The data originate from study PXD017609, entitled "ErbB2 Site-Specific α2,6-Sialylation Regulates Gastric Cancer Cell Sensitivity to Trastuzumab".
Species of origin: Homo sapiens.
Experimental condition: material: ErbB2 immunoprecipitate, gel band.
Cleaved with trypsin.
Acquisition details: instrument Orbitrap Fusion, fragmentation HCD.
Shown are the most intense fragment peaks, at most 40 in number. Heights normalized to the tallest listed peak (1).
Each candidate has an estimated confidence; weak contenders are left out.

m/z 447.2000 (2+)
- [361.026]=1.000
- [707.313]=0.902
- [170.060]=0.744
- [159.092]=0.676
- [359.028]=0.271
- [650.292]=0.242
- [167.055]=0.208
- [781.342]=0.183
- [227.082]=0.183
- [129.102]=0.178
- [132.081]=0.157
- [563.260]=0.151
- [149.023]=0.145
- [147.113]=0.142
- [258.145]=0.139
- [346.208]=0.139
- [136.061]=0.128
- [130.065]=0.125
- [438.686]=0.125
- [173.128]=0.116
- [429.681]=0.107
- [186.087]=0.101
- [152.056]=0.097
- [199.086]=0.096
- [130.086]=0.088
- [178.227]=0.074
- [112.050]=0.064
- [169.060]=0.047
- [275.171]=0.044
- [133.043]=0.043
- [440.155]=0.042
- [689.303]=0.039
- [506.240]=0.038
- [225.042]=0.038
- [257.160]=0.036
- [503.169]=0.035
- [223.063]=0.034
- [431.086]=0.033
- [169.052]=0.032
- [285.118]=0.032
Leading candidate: WGSGC[Carbamidomethyl]AQK
Reliability: 99%
Could also be: n/a
Chemical formula: C37H56N12O12S
Calculated monoisotopic mass: 892.3861 Da
Error: -0.8 ppm
Matched intensity: 42%
Bond coverage: 7 of 7
Taxon: Bos taurus
Measured neutral mass: 892.385 Da
Order taken from the database: none
What each peak is:
147.11: y1
275.17: y2
346.21: y3
506.24: y4
563.26: y5
650.29: y6
707.31: y7
129.10: y1-H2O
130.09: y1-NH3
257.16: y2-H2O
258.15: y2-NH3
689.30: y7-H2O
438.69: p-NH3 2+
133.04: C(cam) immonium
159.09: W immonium